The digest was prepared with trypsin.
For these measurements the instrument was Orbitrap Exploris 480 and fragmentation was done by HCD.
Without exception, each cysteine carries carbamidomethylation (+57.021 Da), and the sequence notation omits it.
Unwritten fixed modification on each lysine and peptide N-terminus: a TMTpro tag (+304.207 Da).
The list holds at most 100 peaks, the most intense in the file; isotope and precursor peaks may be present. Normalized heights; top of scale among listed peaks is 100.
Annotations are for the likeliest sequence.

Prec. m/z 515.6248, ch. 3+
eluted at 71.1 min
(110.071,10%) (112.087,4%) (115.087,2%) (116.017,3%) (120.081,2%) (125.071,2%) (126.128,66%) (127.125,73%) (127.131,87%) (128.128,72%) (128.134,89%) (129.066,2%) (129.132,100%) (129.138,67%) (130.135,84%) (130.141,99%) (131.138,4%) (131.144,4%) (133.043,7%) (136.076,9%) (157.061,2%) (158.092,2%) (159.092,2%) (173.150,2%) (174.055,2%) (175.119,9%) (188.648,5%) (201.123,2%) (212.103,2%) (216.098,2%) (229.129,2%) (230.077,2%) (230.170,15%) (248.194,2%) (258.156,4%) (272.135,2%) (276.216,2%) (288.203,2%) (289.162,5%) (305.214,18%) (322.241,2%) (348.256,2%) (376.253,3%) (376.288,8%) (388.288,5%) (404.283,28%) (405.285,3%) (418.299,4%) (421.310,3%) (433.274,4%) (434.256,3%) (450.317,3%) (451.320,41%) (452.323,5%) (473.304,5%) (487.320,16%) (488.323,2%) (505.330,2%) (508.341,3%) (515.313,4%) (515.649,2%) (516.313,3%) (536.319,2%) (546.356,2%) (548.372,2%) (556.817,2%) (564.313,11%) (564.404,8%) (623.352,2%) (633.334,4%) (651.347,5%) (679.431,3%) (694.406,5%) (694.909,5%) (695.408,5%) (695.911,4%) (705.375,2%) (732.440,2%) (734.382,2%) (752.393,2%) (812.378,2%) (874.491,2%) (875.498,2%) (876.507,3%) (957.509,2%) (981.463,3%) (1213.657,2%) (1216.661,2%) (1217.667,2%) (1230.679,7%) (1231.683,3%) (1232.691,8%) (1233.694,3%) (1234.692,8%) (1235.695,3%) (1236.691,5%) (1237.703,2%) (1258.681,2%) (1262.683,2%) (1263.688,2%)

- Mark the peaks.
  reporter ion (129.132); reporter ion (130.141); reporter ion (128.134); reporter ion (127.131); reporter ion (130.135); reporter ion (127.125); reporter ion (128.128); reporter ion (129.138); reporter ion (126.128); y1 (451.320); b1 (404.283); tag ion (305.214); b2 (564.313); y2 (564.404); a1 (376.288); immonium C(cam) (133.043); b3 (651.347); y1 M+1 (452.323); reporter ion (131.138); reporter ion (131.144); b3-H2O (633.334); y3 (679.431); y5-H2O (876.507); b1 M+1 (405.285); b6 (981.463); a2 (536.319); a3 (623.352); b4-H2O (734.382); b4 (752.393)

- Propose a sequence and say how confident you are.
  VCSTNDLK
Confidence in the match: 99%

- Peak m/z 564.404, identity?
  The peak at m/z 564.404 is the ion y2, which here means the last 2 residues (LK), charge 1+.

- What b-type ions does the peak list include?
  b1, b2, b3, b4 and b6.

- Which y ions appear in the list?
  y1, y2 and y3.